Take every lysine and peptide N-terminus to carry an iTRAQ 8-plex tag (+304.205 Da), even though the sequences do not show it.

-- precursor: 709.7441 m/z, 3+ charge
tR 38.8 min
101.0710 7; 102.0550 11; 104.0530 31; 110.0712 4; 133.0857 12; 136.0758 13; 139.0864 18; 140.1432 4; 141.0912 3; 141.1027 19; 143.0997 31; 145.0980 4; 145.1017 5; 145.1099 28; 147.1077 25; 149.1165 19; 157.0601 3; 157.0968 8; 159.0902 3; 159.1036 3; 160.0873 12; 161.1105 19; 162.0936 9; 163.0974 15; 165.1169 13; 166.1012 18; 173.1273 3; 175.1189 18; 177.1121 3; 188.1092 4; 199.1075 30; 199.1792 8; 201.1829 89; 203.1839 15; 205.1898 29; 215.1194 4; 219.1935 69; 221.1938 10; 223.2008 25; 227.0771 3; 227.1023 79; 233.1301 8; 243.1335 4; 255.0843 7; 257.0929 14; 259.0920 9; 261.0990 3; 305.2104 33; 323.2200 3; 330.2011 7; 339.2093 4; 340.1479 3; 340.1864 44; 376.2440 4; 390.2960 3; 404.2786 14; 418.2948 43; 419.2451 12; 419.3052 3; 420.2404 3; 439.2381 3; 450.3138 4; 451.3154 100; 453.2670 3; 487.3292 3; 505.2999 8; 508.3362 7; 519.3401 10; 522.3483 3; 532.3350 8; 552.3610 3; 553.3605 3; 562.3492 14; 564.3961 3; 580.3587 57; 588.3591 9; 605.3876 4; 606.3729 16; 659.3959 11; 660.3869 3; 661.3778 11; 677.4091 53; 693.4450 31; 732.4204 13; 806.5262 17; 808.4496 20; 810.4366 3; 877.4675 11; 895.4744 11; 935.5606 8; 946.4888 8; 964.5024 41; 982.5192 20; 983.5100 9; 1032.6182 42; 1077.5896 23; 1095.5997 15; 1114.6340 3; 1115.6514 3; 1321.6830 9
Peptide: LTSAMSSLPELLEK
Confidence in the match: confident, 99%
Runners-up: none
Elemental formula: C80[13C]14H163N21[15N]2O29S | Calculated monoisotopic mass: 2126.2118 Da | Mass error: -0.6 ppm | Share of listed intensity explained: 44% | Backbone bonds with an ion: 13 of 13 | Neutral mass: 2126.210 Da | Order not fixed by the main ion series: none
Fragment matches: 451.3154 is y1, 580.3587 is y2, 677.4091 is b4, 340.1864 is int(LPE), 418.2948 is b1, 1032.6182 is y6, 964.5024 is b7-H2O, 305.2104 is cleaved tag, 693.4450 is y3, 104.0530 is imm. M, 1077.5896 is b8-H2O, 808.4496 is b5, 982.5192 is b7, 806.5262 is y4, 606.3729 is b3, 1095.5997 is b8, 562.3492 is y2-H2O, 877.4675 is b6-H2O, 659.3959 is b4-H2O, 895.4744 is b6, 102.0550 is imm. E, 519.3401 is b2, 588.3591 is b3-H2O, 1321.6830 is b10, 935.5606 is y5, 453.2670 is int(LPEL), 660.3869 is y9²⁺, 390.2960 is a1

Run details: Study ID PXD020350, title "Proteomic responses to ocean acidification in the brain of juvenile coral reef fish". The sample was sourced from Acanthochromis polyacanthus. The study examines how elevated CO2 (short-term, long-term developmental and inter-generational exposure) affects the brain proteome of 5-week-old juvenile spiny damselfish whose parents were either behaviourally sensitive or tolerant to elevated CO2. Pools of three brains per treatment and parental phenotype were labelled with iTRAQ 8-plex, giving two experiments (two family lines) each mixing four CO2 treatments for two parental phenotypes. Recorded for this sample: material: whole brain; time: juvenile, 5 weeks old; extract: protein, tryptic peptides, SCX fractionated; mixed channels: control and elevated CO2 (short-term, long-term, inter-generational) for sensitive and tolerant parental phenotypes. The peptides come from proteins digested with trypsin. Run on Q Exactive HF.